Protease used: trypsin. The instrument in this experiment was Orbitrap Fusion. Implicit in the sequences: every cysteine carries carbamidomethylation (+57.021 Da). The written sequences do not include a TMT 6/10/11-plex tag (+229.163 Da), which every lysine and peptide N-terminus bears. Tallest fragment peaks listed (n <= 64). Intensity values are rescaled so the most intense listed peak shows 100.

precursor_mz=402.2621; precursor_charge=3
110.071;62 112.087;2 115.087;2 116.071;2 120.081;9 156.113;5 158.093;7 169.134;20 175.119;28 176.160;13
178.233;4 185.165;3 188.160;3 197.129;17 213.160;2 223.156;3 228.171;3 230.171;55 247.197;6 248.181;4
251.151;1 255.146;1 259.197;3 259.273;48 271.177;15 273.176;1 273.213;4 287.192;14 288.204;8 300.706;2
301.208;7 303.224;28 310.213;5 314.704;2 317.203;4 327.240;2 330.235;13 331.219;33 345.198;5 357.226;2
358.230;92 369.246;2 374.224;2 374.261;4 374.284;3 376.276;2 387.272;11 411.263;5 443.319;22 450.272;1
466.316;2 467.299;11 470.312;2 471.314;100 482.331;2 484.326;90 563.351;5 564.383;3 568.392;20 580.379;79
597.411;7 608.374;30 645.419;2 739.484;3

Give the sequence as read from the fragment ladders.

Precursor: m/z 402.2621; charge: 3+; neutral mass: 1203.764 Da.

Reading from the C-terminal end, the y series starts at water plus a proton (19.018):
y1 175.119: +156.101 = R
y2 288.204: +113.085 = L/I
y3 387.272: +99.068 = V
y4 484.326: +97.054 = P
y5 597.411: +113.085 = L/I
Gap between the last y ion and the whole peptide (MH+): 607.36 = an unresolved gap

b series, read from the N-terminus, beginning at a proton (1.007):
b1 358.230: +357.223 = Q with the terminal +229.16
b2 471.314: +113.084 = L/I
b3 608.374: +137.060 = H

QLHIPVLR matches; calculated mass 1203.765 Da. Note that the steps do not separate L from I.

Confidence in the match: 0.99
Assigned peaks: imm(H) = 110.071; imm(R-NH3) = 112.087; y1-NH3 = 158.093; int(PV-CO) = 169.134; y1 = 175.119; int(VL-CO) = 185.165; int(PV) = 197.129; int(VL) = 213.160; int(LH-CO) = 223.156; intact tag = 230.171; int(LH) = 251.151; y2-NH3 = 271.177; y2 = 288.204; int(IPV) = 310.213; a1 = 330.235; b1 = 358.230; y3 = 387.272; a2 = 443.319; y4-H2O = 466.316; y4-NH3 = 467.299; b2 = 471.314; y4 = 484.326; a3 = 580.379; y5 = 597.411; b3 = 608.374